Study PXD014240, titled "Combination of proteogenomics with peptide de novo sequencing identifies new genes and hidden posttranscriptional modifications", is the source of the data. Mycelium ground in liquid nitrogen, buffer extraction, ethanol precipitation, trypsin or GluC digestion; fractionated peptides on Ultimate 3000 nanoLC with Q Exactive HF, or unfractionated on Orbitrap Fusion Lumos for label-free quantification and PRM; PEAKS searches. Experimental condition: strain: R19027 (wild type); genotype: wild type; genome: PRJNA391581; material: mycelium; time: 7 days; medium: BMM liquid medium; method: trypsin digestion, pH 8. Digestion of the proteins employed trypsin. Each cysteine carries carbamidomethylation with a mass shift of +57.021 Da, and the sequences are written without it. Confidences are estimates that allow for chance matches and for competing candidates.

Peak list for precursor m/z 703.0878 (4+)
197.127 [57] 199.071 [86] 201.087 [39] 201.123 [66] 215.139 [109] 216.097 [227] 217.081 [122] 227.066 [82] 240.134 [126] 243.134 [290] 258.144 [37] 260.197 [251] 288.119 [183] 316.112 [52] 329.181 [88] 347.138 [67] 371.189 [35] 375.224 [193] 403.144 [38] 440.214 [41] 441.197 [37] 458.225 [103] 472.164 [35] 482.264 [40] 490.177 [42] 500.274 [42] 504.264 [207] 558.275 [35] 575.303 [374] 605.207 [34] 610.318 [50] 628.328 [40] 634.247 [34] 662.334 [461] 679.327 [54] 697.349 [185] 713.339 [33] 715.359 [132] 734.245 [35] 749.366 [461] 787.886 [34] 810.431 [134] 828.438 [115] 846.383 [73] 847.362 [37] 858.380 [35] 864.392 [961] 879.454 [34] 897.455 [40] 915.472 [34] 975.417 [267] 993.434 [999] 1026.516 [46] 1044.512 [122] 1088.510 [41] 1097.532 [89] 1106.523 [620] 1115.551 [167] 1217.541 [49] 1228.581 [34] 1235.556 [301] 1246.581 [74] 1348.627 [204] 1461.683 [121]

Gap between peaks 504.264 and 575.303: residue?
Gap 71.039: alanine (A), residue mass 71.037.

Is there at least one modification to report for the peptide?
Nope.

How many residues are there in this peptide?
It has 25 residues.

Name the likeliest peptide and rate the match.
1. EKIEQSLSEAMSQLEIEDSSAEDLK - 0.99

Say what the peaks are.
260.197 = y2, 375.224 = y3, 504.264 = y4, 575.303 = y5, 662.334 = y6, 749.366 = y7, 864.392 = y8, 993.434 = y9, 1106.523 = y10, 1235.556 = y11, 1348.627 = y12, 258.144 = b2, 500.274 = b4, 628.328 = b5, 715.359 = b6, 828.438 = b7, 915.472 = b8, 1044.512 = b9, 1115.551 = b10, 558.275 = b10^2, 1246.581 = b11, 1461.683 = b13, 787.886 = b14^2, 846.383 = y8-18, 847.362 = y8-17, 975.417 = y9-18, 1088.510 = y10-18, 1217.541 = y11-18, 240.134 = b2-18, 482.264 = b4-18, 610.318 = b5-18, 697.349 = b6-18, 810.431 = b7-18, 897.455 = b8-18, 1026.516 = b9-18, 1097.532 = b10-18, 1228.581 = b11-18, 199.071 = internal SE-18, 201.087 = internal EA, 201.123 = internal SL, 215.139 = internal IE-28, 216.097 = internal QS, 217.081 = internal SE, 243.134 = internal IE, 288.119 = internal SEA, 316.112 = internal AED, 329.181 = internal QSL, 347.138 = internal MSQ, 371.189 = internal IEQ, 403.144 = internal SAED, 458.225 = internal IEQS

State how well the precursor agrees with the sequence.
Theory gives m/z 703.0878; the error is then -0.1 ppm.

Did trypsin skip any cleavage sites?
The enzyme failed to cut after K2, giving a count of 1.